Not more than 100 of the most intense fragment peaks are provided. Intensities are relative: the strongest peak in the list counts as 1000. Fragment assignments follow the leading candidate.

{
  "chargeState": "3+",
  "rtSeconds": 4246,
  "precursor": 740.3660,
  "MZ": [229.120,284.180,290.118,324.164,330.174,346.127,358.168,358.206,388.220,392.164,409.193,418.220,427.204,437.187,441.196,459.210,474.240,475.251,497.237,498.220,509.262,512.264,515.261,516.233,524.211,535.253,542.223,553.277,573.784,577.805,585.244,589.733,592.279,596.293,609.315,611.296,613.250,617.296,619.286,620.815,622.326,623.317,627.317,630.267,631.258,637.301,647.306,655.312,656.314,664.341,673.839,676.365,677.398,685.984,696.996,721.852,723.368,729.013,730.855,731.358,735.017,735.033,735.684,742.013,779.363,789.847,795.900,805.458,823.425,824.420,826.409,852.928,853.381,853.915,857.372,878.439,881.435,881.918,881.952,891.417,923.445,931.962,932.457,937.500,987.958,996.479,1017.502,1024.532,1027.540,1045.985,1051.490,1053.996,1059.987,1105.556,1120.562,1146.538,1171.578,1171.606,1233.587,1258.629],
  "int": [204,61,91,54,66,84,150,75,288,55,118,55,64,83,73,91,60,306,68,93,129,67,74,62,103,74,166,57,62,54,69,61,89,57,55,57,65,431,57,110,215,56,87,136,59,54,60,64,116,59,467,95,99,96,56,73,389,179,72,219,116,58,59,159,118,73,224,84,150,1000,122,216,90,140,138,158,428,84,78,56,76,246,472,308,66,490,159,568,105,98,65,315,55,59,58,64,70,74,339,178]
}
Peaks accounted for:
619.29  y5
1146.54  y9
573.78  y9^2+
1233.59  y10
617.30  y10^2+
673.84  y11^2+
731.36  y12^2+
923.45  y15^2+
512.26  b6-H2O
Best match: ASSGARVEDLSLREENSENR
P(correct): 90%
Formula: C87H147N31O37
Precursor error: +8.4 ppm
Explained intensity: 13%
Backbone bonds with an ion: 6 of 19
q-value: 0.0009
Protein match: Dedicator of cytokinesis protein 5 (DOCK5, Q9H7D0)
Location: 1709-1728
Taxon: Homo sapiens
Measured neutral mass: 2218.076 Da
Likely also present: GYSFSLTTFSPSGK/2 at m/z 739.86, with y4 388.22, y5 475.25, b5 542.22, y6 622.33, b6 655.31, y7 723.37, y8 824.42, y9 937.50, y10 1024.53, y11 1171.61, y12 1258.63

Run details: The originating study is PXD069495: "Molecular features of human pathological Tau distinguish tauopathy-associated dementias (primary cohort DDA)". Taxon: Homo sapiens. Sample details: material: cerebral cortex; clinical group: Alzheimer disease; extract: sarkosyl-insoluble fraction. Digestion protease: trypsin. Instrument | timsTOF Pro.